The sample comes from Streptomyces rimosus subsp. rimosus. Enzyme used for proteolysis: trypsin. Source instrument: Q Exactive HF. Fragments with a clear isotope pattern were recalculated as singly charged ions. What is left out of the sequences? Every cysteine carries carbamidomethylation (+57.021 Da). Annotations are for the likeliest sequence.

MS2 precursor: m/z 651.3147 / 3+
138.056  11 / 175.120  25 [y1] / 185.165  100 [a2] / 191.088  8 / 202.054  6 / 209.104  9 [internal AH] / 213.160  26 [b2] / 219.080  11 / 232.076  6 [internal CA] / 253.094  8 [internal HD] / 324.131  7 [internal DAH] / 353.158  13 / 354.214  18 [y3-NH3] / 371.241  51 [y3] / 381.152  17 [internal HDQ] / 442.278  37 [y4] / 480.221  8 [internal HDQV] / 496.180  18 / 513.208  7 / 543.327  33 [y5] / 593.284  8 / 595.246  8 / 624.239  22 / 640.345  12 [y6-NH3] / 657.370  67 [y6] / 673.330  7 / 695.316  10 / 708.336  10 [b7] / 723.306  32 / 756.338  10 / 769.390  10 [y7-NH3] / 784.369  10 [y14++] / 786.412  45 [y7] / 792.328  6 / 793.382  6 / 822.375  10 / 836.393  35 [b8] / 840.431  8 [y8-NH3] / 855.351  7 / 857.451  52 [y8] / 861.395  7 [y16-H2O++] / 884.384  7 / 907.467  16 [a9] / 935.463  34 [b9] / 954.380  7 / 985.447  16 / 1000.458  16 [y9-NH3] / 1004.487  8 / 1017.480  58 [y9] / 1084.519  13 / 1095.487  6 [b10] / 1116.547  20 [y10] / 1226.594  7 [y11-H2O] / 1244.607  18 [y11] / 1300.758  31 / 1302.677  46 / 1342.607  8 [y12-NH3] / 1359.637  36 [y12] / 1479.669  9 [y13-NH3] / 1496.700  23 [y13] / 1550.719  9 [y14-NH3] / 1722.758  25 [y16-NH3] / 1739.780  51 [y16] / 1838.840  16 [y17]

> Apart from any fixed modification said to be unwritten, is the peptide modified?
Negative.

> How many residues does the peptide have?
18 residues in total.

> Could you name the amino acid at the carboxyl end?
The residue is arginine (R).

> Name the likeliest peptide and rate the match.
- LVGDAHDQVCAENTAPVR: 99%

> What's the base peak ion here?
What appears at m/z 185.165 is a2, namely the first 2 residues (LV), charge 1+, minus CO.

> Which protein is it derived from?
Ribose operon repressor (rbsR2, A0ABY3Z973), residues 170 to 187.

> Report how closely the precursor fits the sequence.
Error in ppm: +0.3 (calculated m/z 651.3145).